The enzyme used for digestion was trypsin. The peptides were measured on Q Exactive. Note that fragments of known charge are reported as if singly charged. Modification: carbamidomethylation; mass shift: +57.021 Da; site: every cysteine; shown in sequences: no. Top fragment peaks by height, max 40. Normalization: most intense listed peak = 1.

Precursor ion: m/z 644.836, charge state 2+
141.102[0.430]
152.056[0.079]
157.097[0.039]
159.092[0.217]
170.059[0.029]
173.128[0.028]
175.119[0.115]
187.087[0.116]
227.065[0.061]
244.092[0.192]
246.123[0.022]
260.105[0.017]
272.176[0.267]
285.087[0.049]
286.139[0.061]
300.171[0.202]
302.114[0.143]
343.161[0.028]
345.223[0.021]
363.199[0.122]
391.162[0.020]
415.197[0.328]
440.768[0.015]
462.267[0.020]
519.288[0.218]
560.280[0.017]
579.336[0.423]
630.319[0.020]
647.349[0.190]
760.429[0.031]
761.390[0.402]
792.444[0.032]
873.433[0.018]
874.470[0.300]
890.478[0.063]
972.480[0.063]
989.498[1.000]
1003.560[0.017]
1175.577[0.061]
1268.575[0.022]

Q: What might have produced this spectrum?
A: LWDLNQGVSTR
Certainty: 0.99

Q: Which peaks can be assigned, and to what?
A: 175.119 = y1 +R | 363.199 = y3 +ST | 462.267 = y4 +V | 519.288 = y5 +G | 647.349 = y6 +Q | 761.390 = y7 +N | 874.470 = y8 +L | 989.498 = y9 +D | 1175.577 = y10 +W | 300.171 = b2 +LW | 415.197 = b3 +D | 630.319 = y6-NH3 | 972.480 = y9-NH3 | 272.176 = a2 | 157.097 = int. GV | 302.114 = int. WD | 343.161 = int. DLN | 159.092 = immonium W

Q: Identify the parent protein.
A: Small ribosomal subunit protein RACK1 (rack-1, Q21215), residues 95 to 105.

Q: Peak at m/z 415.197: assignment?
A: m/z 415.197: b3, the first 3 residues (LWD), charge 1+.

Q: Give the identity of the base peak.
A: m/z 989.498 is labelled y9, which refers to the last 9 residues (DLNQGVSTR), charge 1+.